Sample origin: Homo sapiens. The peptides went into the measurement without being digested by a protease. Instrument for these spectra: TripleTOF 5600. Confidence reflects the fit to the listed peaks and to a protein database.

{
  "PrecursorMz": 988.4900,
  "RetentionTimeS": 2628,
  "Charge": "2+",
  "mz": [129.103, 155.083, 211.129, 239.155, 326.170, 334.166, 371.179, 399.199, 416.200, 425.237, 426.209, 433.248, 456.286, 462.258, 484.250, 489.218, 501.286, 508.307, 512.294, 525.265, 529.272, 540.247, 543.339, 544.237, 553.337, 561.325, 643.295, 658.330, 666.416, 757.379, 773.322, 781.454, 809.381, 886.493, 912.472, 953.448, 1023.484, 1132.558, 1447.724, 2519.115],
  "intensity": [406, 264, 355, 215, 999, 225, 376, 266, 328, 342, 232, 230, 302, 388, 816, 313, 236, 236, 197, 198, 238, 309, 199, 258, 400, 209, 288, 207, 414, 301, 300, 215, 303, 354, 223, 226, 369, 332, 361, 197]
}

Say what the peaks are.
m/z 334.166: y3
m/z 462.258: y4
m/z 561.325: y5
m/z 886.493: y8
m/z 1132.558: y10
m/z 1447.724: y13
m/z 155.083: b2
m/z 416.200: b4
m/z 529.272: b5
m/z 658.330: b6
m/z 501.286: a5
m/z 456.286: int IDVK
m/z 553.337: int PIDVK

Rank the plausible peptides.
* GPFNIESVMDPIDVKISD - confident

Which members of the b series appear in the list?
b2, b4, b5 and b6.